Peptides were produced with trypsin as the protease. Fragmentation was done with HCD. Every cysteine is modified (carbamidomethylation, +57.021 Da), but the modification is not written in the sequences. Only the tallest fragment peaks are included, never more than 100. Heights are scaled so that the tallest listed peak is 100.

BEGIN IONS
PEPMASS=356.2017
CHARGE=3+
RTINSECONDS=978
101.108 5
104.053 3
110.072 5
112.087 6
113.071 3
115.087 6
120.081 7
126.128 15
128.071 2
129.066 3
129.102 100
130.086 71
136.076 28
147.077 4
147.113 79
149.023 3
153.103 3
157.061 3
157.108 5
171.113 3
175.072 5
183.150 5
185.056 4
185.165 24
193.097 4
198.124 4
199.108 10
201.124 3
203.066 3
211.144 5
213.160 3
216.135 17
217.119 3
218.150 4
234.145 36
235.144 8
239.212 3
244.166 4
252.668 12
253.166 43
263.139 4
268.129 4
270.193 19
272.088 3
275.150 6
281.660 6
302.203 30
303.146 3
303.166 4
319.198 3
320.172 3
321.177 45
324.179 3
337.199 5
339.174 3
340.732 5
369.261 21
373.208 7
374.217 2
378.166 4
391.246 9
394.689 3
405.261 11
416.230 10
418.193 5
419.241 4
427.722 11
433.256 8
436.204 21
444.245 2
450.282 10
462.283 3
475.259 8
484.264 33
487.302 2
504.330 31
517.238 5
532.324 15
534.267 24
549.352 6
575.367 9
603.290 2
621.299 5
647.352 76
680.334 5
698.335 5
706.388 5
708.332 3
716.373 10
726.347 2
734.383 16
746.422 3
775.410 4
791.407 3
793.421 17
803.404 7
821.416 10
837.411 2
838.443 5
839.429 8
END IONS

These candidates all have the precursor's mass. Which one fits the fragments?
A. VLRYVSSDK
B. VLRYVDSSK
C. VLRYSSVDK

B, i.e. VLRYVDSSK.

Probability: 99%
Ions assigned: immonium K (101.108); immonium R-NH3 (112.087); y1-H2O (129.102); y1-NH3 (130.086); immonium Y (136.076); y1 (147.113); a2 (185.165); b2 (213.160); y2-H2O (216.135); y2-NH3 (217.119); y2 (234.145); y3-H2O (303.166); y3 (321.177); b3 (369.261); internal YVD (378.166); y4-H2O (418.193); internal RYV (419.241); y7++ (427.722); internal LRY (433.256); y4 (436.204); y8-H2O++ (475.259); y8++ (484.264); a4 (504.330); b4 (532.324); internal RYVD (534.267); y6 (698.335); b6 (746.422); y7-NH3 (837.411)